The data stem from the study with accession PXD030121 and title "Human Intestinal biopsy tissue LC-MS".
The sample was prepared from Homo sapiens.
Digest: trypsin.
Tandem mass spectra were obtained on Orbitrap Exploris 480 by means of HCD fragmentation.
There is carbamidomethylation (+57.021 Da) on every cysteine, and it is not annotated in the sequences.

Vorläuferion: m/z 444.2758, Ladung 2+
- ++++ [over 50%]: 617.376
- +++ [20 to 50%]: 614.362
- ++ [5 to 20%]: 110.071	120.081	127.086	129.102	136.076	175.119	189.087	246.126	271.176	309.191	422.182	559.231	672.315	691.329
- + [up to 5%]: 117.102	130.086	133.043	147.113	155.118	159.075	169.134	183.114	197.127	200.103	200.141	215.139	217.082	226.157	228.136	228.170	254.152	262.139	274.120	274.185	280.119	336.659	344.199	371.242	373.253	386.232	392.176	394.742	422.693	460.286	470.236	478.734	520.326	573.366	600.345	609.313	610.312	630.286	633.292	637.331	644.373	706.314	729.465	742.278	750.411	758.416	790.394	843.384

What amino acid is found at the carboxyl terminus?
That is arginine (R).

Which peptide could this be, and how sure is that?
VK(+43.01)PFVVR
Match probability: 85%

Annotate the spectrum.
imm. F 120.081
y1 175.119
b2-NH3 254.152
b2 271.176
y2 274.185
y5^2 309.191
PFV internal 344.199
y3 373.253
y6-NH3^2 386.232
y6^2 394.742
y4 520.326
y5-NH3 600.345
b5 614.362
y5 617.376

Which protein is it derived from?
Hypoxia up-regulated protein 1 (HYOU1, Q9Y4L1), residues 432 to 438.

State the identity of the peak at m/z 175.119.
Identity of m/z 175.119: y1 - the last residue (R), charge 1+.